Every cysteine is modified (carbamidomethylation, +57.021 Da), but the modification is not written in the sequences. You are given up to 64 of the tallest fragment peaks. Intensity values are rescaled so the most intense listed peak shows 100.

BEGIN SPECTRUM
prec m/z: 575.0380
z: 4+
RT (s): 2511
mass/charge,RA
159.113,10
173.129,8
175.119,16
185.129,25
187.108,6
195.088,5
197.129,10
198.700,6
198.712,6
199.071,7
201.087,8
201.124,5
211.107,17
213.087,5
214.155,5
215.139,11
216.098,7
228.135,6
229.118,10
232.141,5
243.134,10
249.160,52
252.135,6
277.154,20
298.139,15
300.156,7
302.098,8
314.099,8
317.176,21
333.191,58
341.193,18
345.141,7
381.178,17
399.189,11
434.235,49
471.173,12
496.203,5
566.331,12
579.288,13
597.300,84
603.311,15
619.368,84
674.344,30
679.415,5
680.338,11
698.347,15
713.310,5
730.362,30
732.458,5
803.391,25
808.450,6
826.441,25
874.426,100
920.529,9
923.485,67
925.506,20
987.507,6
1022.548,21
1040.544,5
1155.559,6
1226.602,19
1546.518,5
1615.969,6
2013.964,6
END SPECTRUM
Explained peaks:
y3 +GHK 341.19
y6 +LEN(+0.98) 698.35
y7 +K 826.44
y8 +V 925.51
y9 +D 1040.54
y10 +D 1155.56
y11 +A 1226.60
b2 +AL 185.13
b3 +D 300.16
b19 2013.96
y6-18 680.34
b7-18 713.31
Candidate sequences: {"ALDSEQSVQLADDVKLEN(+0.98)GHK": "good"}
Modifications: deamidation on N18; Calculated monoisotopic mass: 2296.1183 Da; Share of listed intensity explained: 14%; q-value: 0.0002; Organism: Schistosoma mansoni; Observed mass: 2296.123 Da; Order not shown by the fragments: A1-L2, S4-L10, L16-N18, H20-K21

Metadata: Taxonomy: Schistosoma mansoni. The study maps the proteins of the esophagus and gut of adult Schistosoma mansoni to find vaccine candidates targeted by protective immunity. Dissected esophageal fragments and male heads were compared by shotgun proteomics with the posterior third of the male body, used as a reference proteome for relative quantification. Sample conditions: material: esophageal fragment; time: adult, 45 days after mouse infection. Peptides were produced with trypsin as the protease.